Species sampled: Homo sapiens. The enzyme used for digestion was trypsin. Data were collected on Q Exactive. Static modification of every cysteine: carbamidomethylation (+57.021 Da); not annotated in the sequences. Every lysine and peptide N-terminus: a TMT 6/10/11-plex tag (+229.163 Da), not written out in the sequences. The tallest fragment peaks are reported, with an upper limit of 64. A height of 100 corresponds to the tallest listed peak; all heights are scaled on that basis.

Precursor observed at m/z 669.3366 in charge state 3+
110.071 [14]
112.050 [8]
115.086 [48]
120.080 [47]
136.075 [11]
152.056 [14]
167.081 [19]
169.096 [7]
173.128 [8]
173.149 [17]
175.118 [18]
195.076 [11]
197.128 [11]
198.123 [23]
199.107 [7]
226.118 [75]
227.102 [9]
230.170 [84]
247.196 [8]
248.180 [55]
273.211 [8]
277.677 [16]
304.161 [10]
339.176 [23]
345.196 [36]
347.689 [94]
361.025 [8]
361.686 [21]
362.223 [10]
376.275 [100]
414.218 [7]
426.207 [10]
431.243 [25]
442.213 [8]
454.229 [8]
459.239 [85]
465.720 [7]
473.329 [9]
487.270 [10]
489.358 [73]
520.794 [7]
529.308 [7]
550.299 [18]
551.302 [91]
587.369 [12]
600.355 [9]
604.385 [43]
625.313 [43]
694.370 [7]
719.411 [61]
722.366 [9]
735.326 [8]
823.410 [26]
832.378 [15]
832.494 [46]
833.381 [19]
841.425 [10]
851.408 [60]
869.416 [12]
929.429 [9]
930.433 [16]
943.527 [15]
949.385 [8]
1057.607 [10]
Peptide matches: {"DNPS(ph)PEPQLDDIK": "confident"}
Modifications: phosphorylation on S4
Theoretical neutral mass: 2004.9811 Da
Precursor error: +3.4 ppm
Matched intensity: 45%
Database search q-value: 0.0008
Precursor neutral mass: 2004.988 Da
Order not shown by the fragments: P3-E6, P7-Q8
Fragment matches: whole tag 230.170; b1 345.196; y1 376.275; a2 431.243; b2-NH3 442.213; int. PQLD 454.229; b2 459.239; y2 489.358; y7-NH3++ 520.794; y7++ 529.308; y3 604.385; b4-H3PO4 625.313; y4 719.411; b5-H3PO4 722.366; y5 832.494; b6-H3PO4 851.408; y6-NH3 943.527; b6 949.385; y7 1057.607